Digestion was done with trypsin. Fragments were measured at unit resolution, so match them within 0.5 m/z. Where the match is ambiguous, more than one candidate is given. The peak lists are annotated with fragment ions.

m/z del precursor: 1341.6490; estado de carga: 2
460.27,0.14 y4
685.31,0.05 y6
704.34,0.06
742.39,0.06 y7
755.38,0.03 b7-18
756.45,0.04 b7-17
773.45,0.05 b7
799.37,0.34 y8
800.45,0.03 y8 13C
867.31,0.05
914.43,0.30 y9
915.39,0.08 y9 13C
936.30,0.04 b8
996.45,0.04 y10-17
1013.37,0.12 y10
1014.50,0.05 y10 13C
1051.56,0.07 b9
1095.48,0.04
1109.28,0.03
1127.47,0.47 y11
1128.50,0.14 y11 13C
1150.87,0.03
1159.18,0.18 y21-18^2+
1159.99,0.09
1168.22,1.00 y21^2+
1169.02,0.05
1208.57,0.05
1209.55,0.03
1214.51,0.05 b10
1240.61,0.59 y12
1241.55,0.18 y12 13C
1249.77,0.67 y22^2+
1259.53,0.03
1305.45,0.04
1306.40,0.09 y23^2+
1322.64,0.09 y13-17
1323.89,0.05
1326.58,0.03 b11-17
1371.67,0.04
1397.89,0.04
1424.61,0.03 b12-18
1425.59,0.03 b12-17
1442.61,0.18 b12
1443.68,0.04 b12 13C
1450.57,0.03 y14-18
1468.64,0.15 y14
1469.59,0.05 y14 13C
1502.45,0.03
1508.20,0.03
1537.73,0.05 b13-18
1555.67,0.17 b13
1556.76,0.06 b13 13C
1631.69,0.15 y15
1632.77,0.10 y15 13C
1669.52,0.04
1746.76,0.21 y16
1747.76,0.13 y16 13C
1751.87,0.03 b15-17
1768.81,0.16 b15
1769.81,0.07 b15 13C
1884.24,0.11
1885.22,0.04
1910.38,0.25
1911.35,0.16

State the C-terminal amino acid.
K (lysine).

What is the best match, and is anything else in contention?
AIYPNTLYDYEVLNVDGGPQPESK
Reliability: 0.99
Also possible: n/a